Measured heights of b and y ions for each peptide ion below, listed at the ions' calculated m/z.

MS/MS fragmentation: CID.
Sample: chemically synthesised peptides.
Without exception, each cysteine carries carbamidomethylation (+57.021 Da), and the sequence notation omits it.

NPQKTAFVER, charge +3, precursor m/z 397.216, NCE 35
175.119 = 11 y1;
202.119 = 10 y3++;
234.632 = 2 b4++;
275.653 = 60 y4++;
285.156 = 15 b5++;
304.162 = 55 y2;
320.674 = 52 b6++;
361.695 = 2 y6++;
403.230 = 83 y3;
443.743 = 28 b8++;
468.257 = 10 b4;
508.264 = 3 b9++;
538.298 = 43 y9++;
550.298 = 100 y4;
569.304 = 11 b5;
621.336 = 15 y5;
640.341 = 30 b6;
787.410 = 6 b7

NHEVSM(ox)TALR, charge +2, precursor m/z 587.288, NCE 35
175.119 = 8 y1;
252.109 = 56 b2;
288.203 = 8 y2;
359.240 = 8 y3;
381.152 = 40 b3;
443.690 = 4 b8++;
460.288 = 8 y4;
480.220 = 92 b4;
500.232 = 4 b9++;
530.266 = 72 y9++;
567.252 = 20 b5;
607.323 = 12 y5;
694.355 = 60 y6;
714.288 = 4 b6;
793.424 = 80 y7;
815.335 = 16 b7;
886.372 = 8 b8;
922.466 = 100 y8;
999.456 = 12 b9;
1059.525 = 8 y9

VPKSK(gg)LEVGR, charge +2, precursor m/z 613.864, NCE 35
197.128 = 1 b2;
232.140 = 3 y2;
325.223 = 4 b3;
331.209 = 10 y3;
412.255 = 2 b4;
451.756 = 1 y7++;
460.251 = 6 y4;
515.804 = 76 y8++;
564.330 = 100 y9++;
573.336 = 10 y5;
654.393 = 3 b5;
767.477 = 4 b6;
815.473 = 7 y6;
896.520 = 7 b7;
902.505 = 25 y7;
995.588 = 4 b8;
1030.600 = 10 y8;
1052.610 = 1 b9

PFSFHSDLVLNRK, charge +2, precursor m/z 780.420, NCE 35
245.128 = 9 b2;
303.214 = 5 y2;
332.160 = 15 b3;
352.164 = 4 b6++;
417.257 = 13 y3;
472.780 = 2 y8++;
479.229 = 9 b4;
515.753 = 4 b9++;
530.341 = 40 y4;
541.309 = 15 y9++;
572.295 = 4 b10++;
614.844 = 22 y10++;
616.288 = 51 b5;
629.409 = 29 y5;
658.359 = 87 y11++;
703.320 = 13 b6;
707.367 = 62 b12++;
731.894 = 51 y12++;
742.493 = 100 y6;
818.347 = 65 b7;
857.520 = 29 y7;
931.431 = 20 b8;
944.552 = 95 y8;
1030.499 = 36 b9;
1081.611 = 69 y9;
1143.583 = 16 b10;
1228.680 = 16 y10;
1257.626 = 9 b11;
1315.712 = 15 y11;
1413.727 = 4 b12

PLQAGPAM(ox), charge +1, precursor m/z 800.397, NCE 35
237.090 = 4 y2;
334.143 = 57 y3;
339.203 = 35 b3;
391.165 = 86 y4;
410.240 = 19 b4;
462.202 = 84 y5;
467.261 = 35 b5;
564.314 = 6 b6;
590.260 = 60 y6;
635.351 = 100 b7;
703.344 = 6 y7

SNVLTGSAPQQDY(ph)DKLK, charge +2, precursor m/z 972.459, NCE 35
301.151 = 3 b3;
388.292 = 2 y3;
414.235 = 3 b4;
503.319 = 2 y4;
515.282 = 4 b5;
559.250 = 2 y8++;
572.304 = 2 b6;
607.776 = 6 y9++;
643.295 = 1 y10++;
659.336 = 4 b7;
686.811 = 2 y11++;
715.322 = 4 y12++;
730.373 = 8 b8;
746.348 = 9 y5;
765.845 = 15 y13++;
822.387 = 17 y14++;
827.426 = 4 b9;
842.864 = 2 b15++;
861.375 = 9 y6;
871.922 = 6 y15++;
899.406 = 5 b16++;
928.943 = 4 y16++;
955.484 = 13 b10;
989.434 = 1 y7;
1083.543 = 2 b11;
1117.493 = 2 y8;
1198.570 = 3 b12;
1214.545 = 100 y9;
1285.582 = 18 y10;
1372.614 = 11 y11;
1429.636 = 25 y12;
1441.599 = 1 b13;
1530.684 = 15 y13;
1556.626 = 3 b14;
1643.768 = 2 y14;
1684.721 = 1 b15;
1797.806 = 1 b16

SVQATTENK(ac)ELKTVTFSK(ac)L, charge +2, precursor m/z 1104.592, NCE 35
386.203 = 4 b4;
389.239 = 24 y3;
487.251 = 10 b5;
536.308 = 15 y4;
565.770 = 11 b10++;
637.356 = 40 y5;
686.359 = 14 b12++;
689.403 = 2 y11++;
717.341 = 4 b7;
736.424 = 6 y6;
746.424 = 3 y12++;
786.417 = 6 b14++;
810.946 = 9 y13++;
836.941 = 4 b15++;
837.472 = 11 y7;
861.470 = 26 y14++;
910.475 = 8 b16++;
947.512 = 12 y16++;
953.991 = 25 b17++;
965.567 = 26 y8;
1001.490 = 35 b9;
1011.541 = 3 y17++;
1039.044 = 19 b18++;
1078.651 = 23 y9;
1130.532 = 7 b10;
1207.693 = 13 y10;
1243.616 = 22 b11;
1371.711 = 10 b12;
1377.799 = 5 y11;
1472.759 = 14 b13;
1491.842 = 10 y12;
1571.828 = 100 b14;
1672.875 = 28 b15;
1819.944 = 77 b16;
1822.980 = 2 y15;
1894.017 = 4 y16;
1906.976 = 22 b17